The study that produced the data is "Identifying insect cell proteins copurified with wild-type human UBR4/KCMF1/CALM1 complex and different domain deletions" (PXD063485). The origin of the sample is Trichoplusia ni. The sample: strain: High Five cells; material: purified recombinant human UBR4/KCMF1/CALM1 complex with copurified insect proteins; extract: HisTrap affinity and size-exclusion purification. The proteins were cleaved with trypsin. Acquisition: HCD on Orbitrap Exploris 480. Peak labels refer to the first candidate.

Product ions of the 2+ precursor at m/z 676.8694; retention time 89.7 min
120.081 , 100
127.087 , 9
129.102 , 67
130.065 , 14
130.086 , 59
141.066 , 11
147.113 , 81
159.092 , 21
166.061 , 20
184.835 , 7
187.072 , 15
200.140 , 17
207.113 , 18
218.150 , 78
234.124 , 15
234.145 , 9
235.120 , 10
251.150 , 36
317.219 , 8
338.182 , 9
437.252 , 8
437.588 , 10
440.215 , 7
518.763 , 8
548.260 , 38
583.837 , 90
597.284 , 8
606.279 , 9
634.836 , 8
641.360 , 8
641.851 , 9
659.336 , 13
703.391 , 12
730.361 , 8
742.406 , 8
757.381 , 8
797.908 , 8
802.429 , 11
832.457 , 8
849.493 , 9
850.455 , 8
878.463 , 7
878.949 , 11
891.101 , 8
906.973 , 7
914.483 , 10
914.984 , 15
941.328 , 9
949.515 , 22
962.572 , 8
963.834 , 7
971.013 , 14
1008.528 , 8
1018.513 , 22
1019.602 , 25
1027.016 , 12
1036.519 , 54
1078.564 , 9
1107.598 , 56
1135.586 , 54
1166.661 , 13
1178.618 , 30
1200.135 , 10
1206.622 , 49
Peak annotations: 147.113 [y1 +K], 218.150 [y2 +A], 317.219 [y3 +V], 849.493 [y8], 962.572 [y9 +L], 1019.602 [y10 +G], 1166.661 [y11 +F], 583.837 [y11(2+)], 641.360 [y12(2+) +D], 187.072 [b2 +AD], 802.429 [b8], 1036.519 [b10 +FS], 518.763 [b10(2+)], 1135.586 [b11 +V], 1206.622 [b12 +A], 129.102 [y1-H2O], 130.086 [y1-NH3], 200.140 [y2-H2O], 832.457 [y8-NH3], 1018.513 [b10-H2O], 1008.528 [a10], 1107.598 [a11], 120.081 [imm(F)]
Putative peptide: ADFGLARAFSVAK (confidence 0.99)
Mods: none
Molecular formula: C62H97N17O17
Monoisotopic mass: 1351.7248 Da
Mass error: -0.4 ppm
Matched intensity: 62%
Protein: Cyclin-dependent kinase 9 (LOC113505617, A0A7E5WUI6)
Cleavage: one end was not made by the enzyme
Order taken from the database: A6-A8, F9-S10